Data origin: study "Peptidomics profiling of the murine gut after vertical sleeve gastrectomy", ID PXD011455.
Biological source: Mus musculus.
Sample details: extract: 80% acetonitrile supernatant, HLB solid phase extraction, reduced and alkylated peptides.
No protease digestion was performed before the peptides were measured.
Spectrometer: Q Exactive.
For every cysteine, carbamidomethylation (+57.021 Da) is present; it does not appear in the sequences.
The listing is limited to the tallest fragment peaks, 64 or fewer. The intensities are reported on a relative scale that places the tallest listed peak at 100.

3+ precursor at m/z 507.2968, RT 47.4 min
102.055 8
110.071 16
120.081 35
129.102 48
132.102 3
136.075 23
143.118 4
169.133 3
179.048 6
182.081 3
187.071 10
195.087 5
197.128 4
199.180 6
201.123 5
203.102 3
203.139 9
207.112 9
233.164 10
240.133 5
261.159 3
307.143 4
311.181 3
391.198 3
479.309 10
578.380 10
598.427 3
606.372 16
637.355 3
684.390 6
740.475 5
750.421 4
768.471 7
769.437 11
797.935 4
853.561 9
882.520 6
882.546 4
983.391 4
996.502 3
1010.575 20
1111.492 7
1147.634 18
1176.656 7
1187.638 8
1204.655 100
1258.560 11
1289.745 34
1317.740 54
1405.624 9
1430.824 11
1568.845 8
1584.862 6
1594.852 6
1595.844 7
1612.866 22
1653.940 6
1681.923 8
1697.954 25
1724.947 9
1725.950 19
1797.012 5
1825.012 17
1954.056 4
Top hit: GPRPVVYLQHGLLA
How sure: secure
Alternative assignments: none
Modifications: none | Elemental formula: C71H114N20O17 | Precursor error: +1.0 ppm | Share of listed intensity explained: 46% | Source protein: Lysosomal acid lipase/cholesteryl ester hydrolase (Lipa, Q9Z0M5)
Ions assigned: 110.071 immonium H | 136.075 immonium Y | 203.139 y2 | 311.181 b3 | 578.380 a6 | 606.372 b6 | 769.437 b7 | 882.520 b8 | 1010.575 b9 | 1147.634 b10 | 1176.656 a11 | 1187.638 b11-NH3 | 1204.655 b11 | 1289.745 a12 | 1317.740 b12 | 1430.824 b13